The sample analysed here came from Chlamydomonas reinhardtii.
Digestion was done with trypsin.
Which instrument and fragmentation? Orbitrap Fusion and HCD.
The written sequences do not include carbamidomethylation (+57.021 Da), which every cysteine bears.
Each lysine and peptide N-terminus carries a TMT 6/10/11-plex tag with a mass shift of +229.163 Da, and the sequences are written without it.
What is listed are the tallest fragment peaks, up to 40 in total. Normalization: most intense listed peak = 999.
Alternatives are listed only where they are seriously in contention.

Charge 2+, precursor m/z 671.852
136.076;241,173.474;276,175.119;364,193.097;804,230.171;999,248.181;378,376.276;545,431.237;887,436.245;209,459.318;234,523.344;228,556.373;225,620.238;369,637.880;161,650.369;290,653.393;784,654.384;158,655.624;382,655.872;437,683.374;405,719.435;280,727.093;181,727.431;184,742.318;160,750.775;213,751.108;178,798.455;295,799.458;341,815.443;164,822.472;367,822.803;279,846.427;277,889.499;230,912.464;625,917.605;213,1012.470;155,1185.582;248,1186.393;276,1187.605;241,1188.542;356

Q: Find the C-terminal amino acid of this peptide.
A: R, arginine.

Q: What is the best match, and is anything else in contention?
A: TFTAFDQQR
Certainty: high

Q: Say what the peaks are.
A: 175.119 y1, 230.171 intact tag, 431.237 y3, 650.369 b4, 912.464 b6, 1012.470 y8

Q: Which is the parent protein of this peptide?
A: EF-hand domain-containing protein (CHLRE_03g200050v5, A8IXR0), residues 139 to 147.

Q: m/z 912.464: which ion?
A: The peak at m/z 912.464 is the ion b6, which here means the first 6 residues (TFTAFD), charge 1+.

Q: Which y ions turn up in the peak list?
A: y1, y3 and y8.